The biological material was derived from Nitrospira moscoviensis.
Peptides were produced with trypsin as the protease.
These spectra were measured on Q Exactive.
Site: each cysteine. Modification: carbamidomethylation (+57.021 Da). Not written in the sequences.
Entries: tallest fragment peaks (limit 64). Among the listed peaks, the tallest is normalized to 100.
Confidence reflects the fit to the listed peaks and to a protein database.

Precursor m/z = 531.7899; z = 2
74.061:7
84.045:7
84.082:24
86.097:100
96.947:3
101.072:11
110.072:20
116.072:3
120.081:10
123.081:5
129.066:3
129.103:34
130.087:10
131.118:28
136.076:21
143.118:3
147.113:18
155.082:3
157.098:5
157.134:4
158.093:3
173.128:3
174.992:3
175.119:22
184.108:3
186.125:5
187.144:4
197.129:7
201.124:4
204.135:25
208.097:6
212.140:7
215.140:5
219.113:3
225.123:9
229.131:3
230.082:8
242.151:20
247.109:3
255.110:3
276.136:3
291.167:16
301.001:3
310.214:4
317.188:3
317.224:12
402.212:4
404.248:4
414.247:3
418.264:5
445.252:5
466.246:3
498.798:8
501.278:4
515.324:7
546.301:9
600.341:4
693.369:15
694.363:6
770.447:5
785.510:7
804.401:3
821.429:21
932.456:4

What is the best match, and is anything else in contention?
LQQFTQAAR
Probability: 0.99

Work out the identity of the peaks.
74.061 -> Imm-T | 84.045 -> Imm-Q-NH3 | 86.097 -> Imm-L/I | 101.072 -> Imm-Q | 120.081 -> Imm-F | 158.093 -> y1-NH3 | 175.119 -> y1 | 225.123 -> b2-NH3 | 229.131 -> y2-NH3 | 242.151 -> b2 | 402.212 -> y7-H2O 2+ | 445.252 -> y4 | 466.246 -> y8-H2O 2+ | 546.301 -> y5 | 693.369 -> y6 | 804.401 -> y7-NH3 | 821.429 -> y7 | 932.456 -> y8-NH3